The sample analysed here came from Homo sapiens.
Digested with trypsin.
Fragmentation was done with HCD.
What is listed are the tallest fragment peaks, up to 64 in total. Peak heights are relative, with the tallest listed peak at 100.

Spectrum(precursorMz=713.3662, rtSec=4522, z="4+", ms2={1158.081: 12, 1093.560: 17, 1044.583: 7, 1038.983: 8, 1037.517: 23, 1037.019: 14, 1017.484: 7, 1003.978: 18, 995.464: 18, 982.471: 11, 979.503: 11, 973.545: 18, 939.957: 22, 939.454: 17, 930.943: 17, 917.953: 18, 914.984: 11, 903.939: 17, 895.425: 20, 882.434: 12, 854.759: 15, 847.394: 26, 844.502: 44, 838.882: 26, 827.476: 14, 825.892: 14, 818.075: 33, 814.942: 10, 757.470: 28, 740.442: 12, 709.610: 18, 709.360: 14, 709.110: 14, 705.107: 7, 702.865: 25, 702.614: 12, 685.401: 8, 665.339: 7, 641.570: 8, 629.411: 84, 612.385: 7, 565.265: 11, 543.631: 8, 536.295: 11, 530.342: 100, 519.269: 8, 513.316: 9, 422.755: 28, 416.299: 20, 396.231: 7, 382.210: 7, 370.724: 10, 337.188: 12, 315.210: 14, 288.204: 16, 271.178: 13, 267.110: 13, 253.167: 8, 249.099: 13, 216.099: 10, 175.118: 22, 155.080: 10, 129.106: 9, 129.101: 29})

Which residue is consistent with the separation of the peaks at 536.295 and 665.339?
The difference is 129.044, which corresponds to glutamate (E), residue mass 129.043.

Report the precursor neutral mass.
Multiplying (m/z − 1.00728) by 4 gives a neutral mass of 2849.436 Da.

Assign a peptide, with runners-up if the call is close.
(+43.01)-KVQHELDEAEERADIAESQVNKLR
Assignment confidence: 99%

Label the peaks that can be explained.
175.12 y1 +R | 288.20 y2 +L | 416.30 y3 +K | 530.34 y4 +N | 629.41 y5 +V | 315.21 y5++ | 757.47 y6 +Q | 844.50 y7 +S | 422.76 y7++ | 973.55 y8 +E | 1044.58 y9 +A | 814.94 y14++ | 543.63 y14+++ | 914.98 y16++ +AE | 979.50 y17++ +E | 1037.02 y18++ +D | 1093.56 y19++ +L | 1158.08 y20++ +E | 818.08 y21+++ +H | 271.18 b2 +(+43.01)-KV | 536.30 b4 +QH | 665.34 b5 +E | 847.39 b14++ | 565.27 b14+++ | 903.94 b15++ +I | 939.45 b16++ +A | 1003.98 b17++ +E | 513.32 y4-NH3 | 612.39 y5-NH3 | 740.44 y6-NH3 | 370.72 y6-NH3++ | 827.48 y7-NH3 | 253.17 b2-H2O | 382.21 b3-NH3 | 519.27 b4-NH3 | 838.88 b14-NH3++ | 895.43 b15-NH3++ | 930.94 b16-NH3++ | 995.46 b17-NH3++ | 1038.98 b18-NH3++ | 709.11 precursor-NH3++++ | 216.10 int. SQ | 249.10 int. HE-H2O | 267.11 int. HE | 709.36 precursor-NH3++++ 13C | 709.61 precursor-NH3++++ 13C2 | 939.96 b16++ 13C | 1037.52 y18++ 13C

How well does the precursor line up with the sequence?
m/z calculated: 713.3640. Resulting error: +3.1 ppm.

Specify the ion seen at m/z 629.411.
It is y5 at m/z 629.411: the last 5 residues (VNKLR), charge 1+.

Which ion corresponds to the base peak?
That's y4 at m/z 530.342, in other words the last 4 residues (NKLR), charge 1+.

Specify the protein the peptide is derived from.
Myosin-6 (MYH6, P13533), residues 1900 to 1923 (shared; other genes: 1).